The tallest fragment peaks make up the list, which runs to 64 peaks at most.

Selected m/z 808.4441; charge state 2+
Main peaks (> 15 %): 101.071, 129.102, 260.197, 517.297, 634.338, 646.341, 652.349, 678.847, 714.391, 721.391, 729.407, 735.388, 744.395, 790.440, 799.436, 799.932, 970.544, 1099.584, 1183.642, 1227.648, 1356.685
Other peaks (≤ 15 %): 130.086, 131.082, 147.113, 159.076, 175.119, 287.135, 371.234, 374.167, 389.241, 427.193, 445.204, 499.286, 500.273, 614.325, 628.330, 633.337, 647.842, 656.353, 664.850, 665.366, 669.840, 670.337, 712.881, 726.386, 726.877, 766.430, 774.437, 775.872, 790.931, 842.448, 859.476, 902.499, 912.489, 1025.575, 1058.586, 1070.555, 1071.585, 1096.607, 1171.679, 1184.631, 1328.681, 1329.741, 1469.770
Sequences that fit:
1. SAQSALRQKEQELK (confident, 99%)
Mods: none | Chemical formula: C67H118N22O24 | Calculated monoisotopic mass: 1614.8689 Da | Precursor error: +2.9 ppm | Explained intensity: 72% | Protein's organism: Akkermansia muciniphila | Order taken from the database: S1-A2
Peak annotations: {"147.113": "y1+", "260.197": "y2+", "389.241": "y3+", "517.297": "y4+", "646.341": "y5+", "774.437": "y6+", "902.499": "y7+", "1058.586": "y8+", "1171.679": "y9+", "1329.741": "y11+", "729.407": "y12++", "159.076": "b2+", "287.135": "b3+", "374.167": "b4+", "445.204": "b5+", "714.391": "b7+", "842.448": "b8+", "970.544": "b9+", "1099.584": "b10+", "1227.648": "b11+", "614.325": "b11++", "1356.685": "b12+", "678.847": "b12++", "1469.770": "b13+", "735.388": "b13++", "129.102": "y1-H2O+", "130.086": "y1-NH3+", "499.286": "y4-H2O+", "500.273": "y4-NH3+", "628.330": "y5-H2O+", "427.193": "b5-H2O+", "669.840": "b12-H2O++", "670.337": "b12-NH3++", "726.386": "b13-H2O++", "726.877": "b13-NH3++", "131.082": "a2+", "1071.585": "a10+", "799.436": "precursor-H2O++", "799.932": "precursor-NH3++", "101.071": "imm. Q"}

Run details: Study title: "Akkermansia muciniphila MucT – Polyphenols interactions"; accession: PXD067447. This sample is of Akkermansia muciniphila ATCC BAA-835 origin. Conditions of this sample: strain: MucT (ATCC BAA-835); material: cells; medium: basal medium; treatment: vehicle control; time: 21 h. Cleaved with trypsin. The peptide ions were fragmented by HCD; the mass spectrometer was Orbitrap Exploris 480.